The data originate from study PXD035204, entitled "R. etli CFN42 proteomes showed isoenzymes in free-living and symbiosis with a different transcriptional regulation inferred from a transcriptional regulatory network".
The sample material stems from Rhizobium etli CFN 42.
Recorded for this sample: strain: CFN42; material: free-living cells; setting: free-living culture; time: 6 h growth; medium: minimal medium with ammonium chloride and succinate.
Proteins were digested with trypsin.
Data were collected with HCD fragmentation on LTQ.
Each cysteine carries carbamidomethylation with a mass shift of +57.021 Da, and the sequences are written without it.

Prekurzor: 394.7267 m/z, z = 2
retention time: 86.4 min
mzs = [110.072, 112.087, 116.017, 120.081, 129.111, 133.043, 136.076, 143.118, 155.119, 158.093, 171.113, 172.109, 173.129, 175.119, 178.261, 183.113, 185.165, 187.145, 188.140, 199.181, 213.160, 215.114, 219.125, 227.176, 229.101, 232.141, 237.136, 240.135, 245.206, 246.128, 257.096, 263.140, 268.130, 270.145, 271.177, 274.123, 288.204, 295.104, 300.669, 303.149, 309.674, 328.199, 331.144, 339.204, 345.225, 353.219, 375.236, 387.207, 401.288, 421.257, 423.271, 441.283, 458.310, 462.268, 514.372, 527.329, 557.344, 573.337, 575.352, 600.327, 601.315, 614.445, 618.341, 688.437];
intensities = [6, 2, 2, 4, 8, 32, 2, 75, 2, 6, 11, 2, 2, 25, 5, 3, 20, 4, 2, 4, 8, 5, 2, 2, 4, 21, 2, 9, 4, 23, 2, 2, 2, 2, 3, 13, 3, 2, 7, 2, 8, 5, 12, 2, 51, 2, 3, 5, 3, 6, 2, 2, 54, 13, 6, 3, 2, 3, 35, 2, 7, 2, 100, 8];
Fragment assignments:
ion	m/z
Imm-R-NH3	112.087
Imm-C(cam)	133.043
a2+	143.118
y1-NH3+	158.093
b2+	171.113
y1+	175.119
internal LL-CO	199.181
y2-NH3+	215.114
internal LL	227.176
y2+	232.141
internal LC-CO	246.128
internal LC	274.123
a3+	303.149
y5++	309.674
y3-NH3+	328.199
b3+	331.144
y3+	345.225
internal LCL	387.207
y4-NH3+	441.283
y4+	458.310
y5-NH3+	601.315
y5+	618.341
Shortlist: {"GLCLLGR": "near certain, 99%"}
Modifications: only the fixed ones; Precursor mass error: +1.8 ppm; Intensity explained: 70%; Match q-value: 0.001; From protein: NAD(+) diphosphatase (RHE_CH00128, Q2KDY3); Protein's organism: Rhizobium etli; Precursor neutral mass: 787.439 Da; Stretches of unproven order: G1-L2